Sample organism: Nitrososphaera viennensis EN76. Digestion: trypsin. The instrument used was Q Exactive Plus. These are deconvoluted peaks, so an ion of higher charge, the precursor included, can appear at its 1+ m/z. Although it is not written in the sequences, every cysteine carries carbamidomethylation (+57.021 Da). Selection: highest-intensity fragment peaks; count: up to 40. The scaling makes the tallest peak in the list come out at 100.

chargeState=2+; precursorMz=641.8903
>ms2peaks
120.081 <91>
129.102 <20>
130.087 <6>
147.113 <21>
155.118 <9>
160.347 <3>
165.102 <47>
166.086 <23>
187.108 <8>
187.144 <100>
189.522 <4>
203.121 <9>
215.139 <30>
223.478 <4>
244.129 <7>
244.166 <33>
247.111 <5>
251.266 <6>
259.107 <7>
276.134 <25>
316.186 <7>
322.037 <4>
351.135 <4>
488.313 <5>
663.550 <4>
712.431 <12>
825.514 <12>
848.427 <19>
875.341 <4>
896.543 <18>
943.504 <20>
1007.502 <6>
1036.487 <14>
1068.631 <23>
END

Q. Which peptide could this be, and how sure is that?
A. TLTAAINAGILPK
How sure: 99%

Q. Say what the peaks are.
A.
147.113  y1
244.166  y2
712.431  y7
825.514  y8
896.543  y9
1068.631  y11
215.139  b2
316.186  b3
129.102  y1-H2O
130.087  y1-NH3
187.144  a2
244.129  int TAA